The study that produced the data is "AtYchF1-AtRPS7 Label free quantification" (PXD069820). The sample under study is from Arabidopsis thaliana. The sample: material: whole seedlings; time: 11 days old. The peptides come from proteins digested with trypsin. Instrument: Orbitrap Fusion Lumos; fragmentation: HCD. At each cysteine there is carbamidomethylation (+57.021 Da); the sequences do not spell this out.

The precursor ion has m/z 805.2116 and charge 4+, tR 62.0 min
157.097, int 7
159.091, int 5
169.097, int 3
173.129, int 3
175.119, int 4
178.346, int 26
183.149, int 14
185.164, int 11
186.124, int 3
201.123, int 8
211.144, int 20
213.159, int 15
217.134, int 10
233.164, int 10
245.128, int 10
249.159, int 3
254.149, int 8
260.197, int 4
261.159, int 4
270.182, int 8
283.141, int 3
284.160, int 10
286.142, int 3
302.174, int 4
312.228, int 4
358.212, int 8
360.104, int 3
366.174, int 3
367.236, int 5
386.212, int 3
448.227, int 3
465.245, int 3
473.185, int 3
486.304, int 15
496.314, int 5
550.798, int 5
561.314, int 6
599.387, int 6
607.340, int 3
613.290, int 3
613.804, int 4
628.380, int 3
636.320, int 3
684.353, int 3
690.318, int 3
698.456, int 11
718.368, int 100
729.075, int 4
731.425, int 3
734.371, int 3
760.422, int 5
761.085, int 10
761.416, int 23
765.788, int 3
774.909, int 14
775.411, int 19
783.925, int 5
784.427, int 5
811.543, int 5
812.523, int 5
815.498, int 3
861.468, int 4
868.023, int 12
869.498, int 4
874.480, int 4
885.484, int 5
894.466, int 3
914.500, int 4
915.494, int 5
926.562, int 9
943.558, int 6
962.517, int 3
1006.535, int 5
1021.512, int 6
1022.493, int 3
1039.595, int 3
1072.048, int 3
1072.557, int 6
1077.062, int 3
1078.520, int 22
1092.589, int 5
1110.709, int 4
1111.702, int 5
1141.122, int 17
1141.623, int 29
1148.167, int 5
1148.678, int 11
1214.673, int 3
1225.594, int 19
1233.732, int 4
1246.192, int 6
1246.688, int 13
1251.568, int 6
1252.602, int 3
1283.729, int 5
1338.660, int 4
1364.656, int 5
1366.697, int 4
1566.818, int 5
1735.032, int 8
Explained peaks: y1 at 175.119; y3-H2O²⁺ at 186.124; y4 at 486.304; y5 at 599.387; y6 at 698.456; y20³⁺ at 765.788; y7 at 811.543; y15²⁺ at 868.023; y8 at 926.562; y20²⁺ at 1148.167; y20²⁺ M+1 at 1148.678; y11 at 1283.729; y15 at 1735.032
First choice: [+42.0106]-VEPANTVGIPVNHIPLLKDELDIVIPTIR
Certainty: good, 90%
PTMs: acetylation on the N-terminus; Molecular formula: C147H245N37O43; Calculated mass: 3216.8122 Da; Mass error: +1.6 ppm; Share of listed intensity explained: 13%; Cleavages seen: 9 of 28; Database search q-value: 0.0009; Source protein: UDP-arabinopyranose mutase 1 (RGP1, Q9SRT9); Residues: 2-30; Precursor neutral mass: 3216.817 Da; Order not fixed by the main ion series: V1-I9, P10-I14, P15-K18, D19-L21, P26-I28